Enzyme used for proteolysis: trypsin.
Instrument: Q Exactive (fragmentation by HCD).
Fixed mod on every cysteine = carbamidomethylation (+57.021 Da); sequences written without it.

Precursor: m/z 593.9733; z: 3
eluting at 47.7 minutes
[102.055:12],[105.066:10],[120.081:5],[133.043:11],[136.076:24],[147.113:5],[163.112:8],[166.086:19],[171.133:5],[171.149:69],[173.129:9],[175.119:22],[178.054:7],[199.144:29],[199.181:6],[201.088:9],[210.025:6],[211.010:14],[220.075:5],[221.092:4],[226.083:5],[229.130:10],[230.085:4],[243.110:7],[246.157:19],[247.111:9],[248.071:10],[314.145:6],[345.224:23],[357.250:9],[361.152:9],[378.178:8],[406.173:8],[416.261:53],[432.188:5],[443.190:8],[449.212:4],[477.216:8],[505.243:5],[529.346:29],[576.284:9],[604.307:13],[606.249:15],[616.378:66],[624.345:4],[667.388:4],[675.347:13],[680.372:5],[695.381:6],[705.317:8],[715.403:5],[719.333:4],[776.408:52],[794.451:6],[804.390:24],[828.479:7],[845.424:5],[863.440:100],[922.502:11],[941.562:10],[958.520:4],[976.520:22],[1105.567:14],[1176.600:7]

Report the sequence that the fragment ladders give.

The precursor ion at m/z 593.9733 carries charge 3+, so its neutral mass is 1778.898 Da.

y series, read from the C-terminus, beginning at water plus a proton (19.018):
y1 175.119: +156.101 = R
y2 246.157: +71.038 = A
y3 345.224: +99.067 = V
y4 416.261: +71.037 = A
y5 529.346: +113.085 = L/I
y6 616.378: +87.032 = S
y7 776.408: +160.030 = C(+57.02)
y8 863.440: +87.032 = S
y9 976.520: +113.080 = L/I
y10 1105.567: +129.047 = E
y11 1176.600: +71.033 = A
Between the last y ion and the whole peptide (MH+): 603.31 = a gap of unknown composition

b ions, from the N-terminus, starting at a proton (1.007):
b2 199.144: +198.137 = perhaps V + V
b? 604.307: +405.163 = a gap of unknown composition
b? 675.347: +71.040 = A
b? 804.390: +129.043 = E

The steps fix <gap 198.137><gap 405.163>AELSCSLAVAR, where a mass stands for residues that they leave open. Any L could be I.

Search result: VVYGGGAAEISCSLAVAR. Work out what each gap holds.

198.137 Da is VV, whose residues add up to 198.137.
405.163 Da is YGGGA, whose residues add up to 405.165.
The whole peptide comes to 1778.899 Da, against 1778.898 measured.

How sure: firm
Marked peaks:
175.119,y1
246.157,y2
345.224,y3
416.261,y4
529.346,y5
616.378,y6
776.408,y7
863.440,y8
976.520,y9
1105.567,y10
1176.600,y11
199.144,b2
604.307,b7
675.347,b8
804.390,b9
229.130,y2-NH3
845.424,y8-H2O
958.520,y9-H2O
171.149,a2
201.088,int. AE
220.075,int. SC-CO
221.092,int. YG
243.110,int. GGGA
248.071,int. SC
361.152,int. ISC
432.188,int. CSLA
102.055,imm. E
133.043,imm. C(cam)
136.076,imm. Y